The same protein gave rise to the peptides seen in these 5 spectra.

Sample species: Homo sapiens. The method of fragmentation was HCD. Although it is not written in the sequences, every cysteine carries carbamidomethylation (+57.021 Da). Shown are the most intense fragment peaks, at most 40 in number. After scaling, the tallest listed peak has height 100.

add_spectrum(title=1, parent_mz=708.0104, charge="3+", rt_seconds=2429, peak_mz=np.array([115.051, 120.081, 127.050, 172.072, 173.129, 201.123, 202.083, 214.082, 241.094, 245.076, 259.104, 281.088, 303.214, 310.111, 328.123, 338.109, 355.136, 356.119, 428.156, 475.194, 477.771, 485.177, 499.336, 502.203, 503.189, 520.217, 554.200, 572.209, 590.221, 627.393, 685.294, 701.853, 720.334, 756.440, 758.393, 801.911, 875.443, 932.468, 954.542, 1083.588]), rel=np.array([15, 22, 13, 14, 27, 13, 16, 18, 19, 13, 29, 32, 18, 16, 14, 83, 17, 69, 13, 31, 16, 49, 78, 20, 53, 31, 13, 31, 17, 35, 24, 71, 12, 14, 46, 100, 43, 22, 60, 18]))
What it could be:
1. GGGSNFSLGFDEPTEQPVRK, near certain
Interpreted peaks:
b2	115.051
F immonium	120.081
b3	172.072
internal-SL-CO	173.129
internal-SL	201.123
internal-SN	202.083
b4-H2O	241.094
internal-DE	245.076
b4	259.104
y2	303.214
b5-H2O	355.136
b5-NH3	356.119
y8^2+	477.771
y4	499.336
b6-H2O	502.203
b6-NH3	503.189
b6	520.217
b7-NH3	590.221
y5	627.393
y12^2+	701.853
b8	720.334
y6	756.440
y13^2+	758.393
y14^2+	801.911
y15^2+	875.443
y16^2+	932.468
y8	954.542
y9	1083.588

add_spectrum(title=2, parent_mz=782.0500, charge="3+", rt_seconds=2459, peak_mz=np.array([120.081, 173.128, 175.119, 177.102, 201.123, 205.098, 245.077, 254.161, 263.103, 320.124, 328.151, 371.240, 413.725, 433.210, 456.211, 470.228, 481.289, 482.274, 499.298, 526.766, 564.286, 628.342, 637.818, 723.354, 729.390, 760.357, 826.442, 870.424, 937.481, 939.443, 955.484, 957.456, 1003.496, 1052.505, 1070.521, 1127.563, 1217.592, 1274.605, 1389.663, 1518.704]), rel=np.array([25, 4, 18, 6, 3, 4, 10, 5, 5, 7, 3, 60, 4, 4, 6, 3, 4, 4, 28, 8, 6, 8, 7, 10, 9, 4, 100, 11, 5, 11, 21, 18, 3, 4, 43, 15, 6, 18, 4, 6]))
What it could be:
1. RPPGGGSNFSLGFDEPTEQPVR, near certain
Interpreted peaks:
F immonium	120.081
internal-SL-CO	173.128
y1	175.119
internal-GF-CO	177.102
internal-SL	201.123
internal-GF	205.098
internal-DE	245.077
b2	254.161
internal-FD	263.103
internal-GFD	320.124
internal-EPT	328.151
y3	371.240
y7^2+	413.725
internal-LGFD	433.210
internal-PTEQ	456.211
b10-H2O^2+	470.228
y4-H2O	481.289
y4-NH3	482.274
y4	499.298
b11-H2O^2+	526.766
b12^2+	564.286
y5	628.342
b13^2+	637.818
b8	723.354
y6	729.390
y7	826.442
b9	870.424
y8-H2O	937.481
b10-H2O	939.443
y8	955.484
b10	957.456
y9-H2O	1052.505
b12	1127.563
y10	1217.592
b14	1389.663
b15	1518.704

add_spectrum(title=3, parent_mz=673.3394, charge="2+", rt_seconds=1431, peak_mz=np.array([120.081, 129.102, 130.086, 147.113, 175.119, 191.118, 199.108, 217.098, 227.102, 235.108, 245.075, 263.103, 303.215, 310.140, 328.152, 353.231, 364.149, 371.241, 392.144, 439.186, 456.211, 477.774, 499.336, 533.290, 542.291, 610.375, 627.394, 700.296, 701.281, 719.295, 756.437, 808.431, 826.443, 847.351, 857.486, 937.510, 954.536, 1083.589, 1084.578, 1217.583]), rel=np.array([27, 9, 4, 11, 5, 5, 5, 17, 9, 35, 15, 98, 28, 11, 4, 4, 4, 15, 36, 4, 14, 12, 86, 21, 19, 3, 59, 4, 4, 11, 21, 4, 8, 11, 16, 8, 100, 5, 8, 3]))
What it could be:
1. FDEPTEQPVRK, near certain
Interpreted peaks:
F immonium	120.081
y1-H2O	129.102
y1-NH3	130.086
y1	147.113
internal-PT	199.108
internal-EP	227.102
a2	235.108
internal-DE	245.075
b2	263.103
y2	303.215
internal-EPT-H2O	310.140
internal-EPT	328.152
internal-PVR	353.231
a3	364.149
b3	392.144
internal-PTEQ	456.211
y8^2+	477.774
y4	499.336
y9-H2O^2+	533.290
y9^2+	542.291
y5-NH3	610.375
y5	627.394
b6-H2O	701.281
b6	719.295
y6	756.437
b7	847.351
y7	857.486
y8-NH3	937.510
y8	954.536
y9	1083.589

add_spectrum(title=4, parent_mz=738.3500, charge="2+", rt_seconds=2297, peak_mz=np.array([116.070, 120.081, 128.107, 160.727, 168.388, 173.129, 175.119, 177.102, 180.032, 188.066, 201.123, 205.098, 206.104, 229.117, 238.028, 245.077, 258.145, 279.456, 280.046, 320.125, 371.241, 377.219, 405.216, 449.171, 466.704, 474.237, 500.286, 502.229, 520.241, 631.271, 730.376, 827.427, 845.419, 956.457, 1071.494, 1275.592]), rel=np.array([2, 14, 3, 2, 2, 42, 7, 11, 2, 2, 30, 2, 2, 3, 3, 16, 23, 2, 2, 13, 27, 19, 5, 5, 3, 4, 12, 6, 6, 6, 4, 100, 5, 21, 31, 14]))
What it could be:
1. SLGFDEPTEQ[Deamidated]PVR, near certain
Interpreted peaks:
F immonium	120.081
a2	173.129
y1	175.119
internal-GF-CO	177.102
b2	201.123
internal-GF	205.098
internal-DE	245.077
b3	258.145
internal-GFD	320.125
y3	371.241
a4	377.219
b4	405.216
internal-GFDE	449.171
y4	500.286
b5-H2O	502.229
b5	520.241
b6-H2O	631.271
y6	730.376
y7	827.427
y9	1071.494
y11	1275.592

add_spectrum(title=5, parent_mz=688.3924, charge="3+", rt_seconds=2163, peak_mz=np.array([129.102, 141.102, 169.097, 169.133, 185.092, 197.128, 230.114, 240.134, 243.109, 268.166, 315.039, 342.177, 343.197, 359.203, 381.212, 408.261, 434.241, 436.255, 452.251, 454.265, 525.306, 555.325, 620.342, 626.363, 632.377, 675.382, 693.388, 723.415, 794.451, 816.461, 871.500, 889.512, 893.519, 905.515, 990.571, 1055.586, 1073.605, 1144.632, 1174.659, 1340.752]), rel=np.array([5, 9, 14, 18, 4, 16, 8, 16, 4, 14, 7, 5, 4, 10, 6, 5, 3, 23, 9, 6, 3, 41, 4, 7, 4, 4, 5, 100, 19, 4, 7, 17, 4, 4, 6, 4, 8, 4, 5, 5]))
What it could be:
1. EKPVPAAPVPSPVAPAPVPSR, near certain
Interpreted peaks:
b3-H2O^2+	169.097
internal-PV-CO	169.133
internal-PS	185.092
internal-PV	197.128
b2-H2O	240.134
internal-VPA	268.166
y3-NH3	342.177
y3	359.203
internal-PVPS	381.212
b4-H2O	436.255
internal-PSPVA	452.251
b4	454.265
y5	555.325
y6	626.363
b7-H2O	675.382
b7	693.388
y7	723.415
y8	794.451
b9-H2O	871.500
b9	889.512
y9	893.519
y10	990.571
b11-H2O	1055.586
b11	1073.605
y12	1174.659
b14	1340.752

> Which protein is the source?
Jupiter microtubule associated homolog 1 (JPT1, Q9UK76).

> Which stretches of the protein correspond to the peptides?
RPPGGGSNFSLGFDEPTEQPVR (22-43), GGGSNFSLGFDEPTEQPVRK (25-44), SLGFDEPTEQPVR (31-43), FDEPTEQPVRK (34-44), EKPVPAAPVPSPVAPAPVPSR (121-141).

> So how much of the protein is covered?
covered=44; length=154 residues; coverage=29%